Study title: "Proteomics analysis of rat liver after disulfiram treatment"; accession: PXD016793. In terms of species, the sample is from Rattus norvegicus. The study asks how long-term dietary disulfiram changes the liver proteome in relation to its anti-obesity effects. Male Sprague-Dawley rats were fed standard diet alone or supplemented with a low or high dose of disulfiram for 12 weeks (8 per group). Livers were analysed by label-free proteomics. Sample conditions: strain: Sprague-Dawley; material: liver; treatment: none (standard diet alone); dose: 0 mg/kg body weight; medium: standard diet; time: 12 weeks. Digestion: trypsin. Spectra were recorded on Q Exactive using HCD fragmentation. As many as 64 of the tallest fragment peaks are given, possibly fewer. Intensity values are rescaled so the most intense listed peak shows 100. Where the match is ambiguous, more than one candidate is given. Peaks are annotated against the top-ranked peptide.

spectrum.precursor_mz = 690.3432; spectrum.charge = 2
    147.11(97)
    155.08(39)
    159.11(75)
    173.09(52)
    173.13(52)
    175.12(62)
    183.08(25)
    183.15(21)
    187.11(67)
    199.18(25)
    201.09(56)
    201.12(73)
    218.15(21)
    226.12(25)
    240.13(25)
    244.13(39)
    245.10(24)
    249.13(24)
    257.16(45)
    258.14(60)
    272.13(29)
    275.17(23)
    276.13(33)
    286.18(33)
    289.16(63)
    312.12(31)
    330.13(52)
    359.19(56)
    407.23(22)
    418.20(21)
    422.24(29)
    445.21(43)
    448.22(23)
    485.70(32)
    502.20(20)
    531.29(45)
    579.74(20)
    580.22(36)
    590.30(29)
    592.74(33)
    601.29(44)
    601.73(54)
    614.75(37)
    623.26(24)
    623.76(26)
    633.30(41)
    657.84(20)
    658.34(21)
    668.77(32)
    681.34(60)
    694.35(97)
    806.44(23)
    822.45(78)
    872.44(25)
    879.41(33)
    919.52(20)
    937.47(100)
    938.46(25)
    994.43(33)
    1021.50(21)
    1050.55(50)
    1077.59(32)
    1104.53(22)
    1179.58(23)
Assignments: [(175.12, "y1 +R"), (289.16, "y2 +N"), (418.20, "y3 +E"), (531.29, "y4 +L"), (694.35, "y5 +Y"), (822.45, "y6 +K"), (937.47, "y7 +D"), (1050.55, "y8 +L"), (1179.58, "y9 +E"), (590.30, "y9++"), (201.09, "b2 +EA"), (330.13, "b3 +E"), (183.08, "b2-H2O"), (312.12, "b3-H2O"), (173.09, "a2"), (681.34, "precursor-H2O++")]
Putative peptide: EAELDKYLENR
Conf.: 99%
Could also be: none
Mods: none
Molecular formula: C59H94N16O22
Theoretical neutral mass: 1378.6729 Da
Mass error: -0.7 ppm
Matched intensity: 33%
Protein match: Protein phosphatase 1A (Ppm1a, P20650)
Residues: 305-315
Protein's organism: Rattus norvegicus
Observed mass: 1378.672 Da
Order not fixed by the main ion series: E1-A2